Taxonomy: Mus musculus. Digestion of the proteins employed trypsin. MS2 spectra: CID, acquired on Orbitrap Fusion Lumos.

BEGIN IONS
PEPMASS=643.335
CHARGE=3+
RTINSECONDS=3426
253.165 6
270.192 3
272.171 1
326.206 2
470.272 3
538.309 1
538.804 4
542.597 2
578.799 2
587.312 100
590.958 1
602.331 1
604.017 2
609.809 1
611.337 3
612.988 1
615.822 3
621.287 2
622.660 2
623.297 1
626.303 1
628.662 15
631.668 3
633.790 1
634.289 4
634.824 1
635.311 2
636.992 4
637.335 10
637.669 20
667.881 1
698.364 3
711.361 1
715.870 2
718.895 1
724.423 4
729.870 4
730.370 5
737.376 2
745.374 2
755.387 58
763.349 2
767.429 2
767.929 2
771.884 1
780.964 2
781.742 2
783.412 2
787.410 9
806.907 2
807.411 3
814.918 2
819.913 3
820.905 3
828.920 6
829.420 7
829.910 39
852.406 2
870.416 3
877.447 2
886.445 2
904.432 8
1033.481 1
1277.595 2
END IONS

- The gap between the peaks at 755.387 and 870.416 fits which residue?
  The peaks are 115.029 apart, matching aspartate (D) with residue mass 115.027.

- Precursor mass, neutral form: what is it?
  1926.983 Da; that is (m/z − 1.00728) times 3.

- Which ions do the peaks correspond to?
  - b9(2+), 587.312
- y7, 755.387
- y14(2+), 829.910
- p-H2O(3+) iso1, 637.669
- p-H2O(3+), 637.335
- b14(2+) iso1, 829.420
- b2-NH3, 253.165
- b14(2+), 828.920
- b12(2+) iso1, 730.370
- b12(2+), 729.870
- y4, 470.272
- b10(2+), 615.822
- b2, 270.192
- y6, 698.364
- y14-H2O(2+), 820.905
- b14-H2O(2+), 819.913
- y8, 870.416
- b15(2+), 877.447
- y11, 1277.595
- b5(2+), 326.206
- y7-H2O, 737.376
- b9-NH3(2+), 578.799
- y8-H2O, 852.406
- y2, 272.171
- y9, 1033.481

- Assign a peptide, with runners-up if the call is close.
  1. IRPQRPFYDGPMPTPR [99%]

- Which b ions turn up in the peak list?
  b2, b5, b9, b10, b12, b14 and b15.

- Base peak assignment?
  m/z 587.312 is due to b9(2+), that is, the first 9 residues (IRPQRPFYD), charge 2+.

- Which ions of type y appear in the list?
  y2, y4, y6, y7, y8, y9, y11 and y14.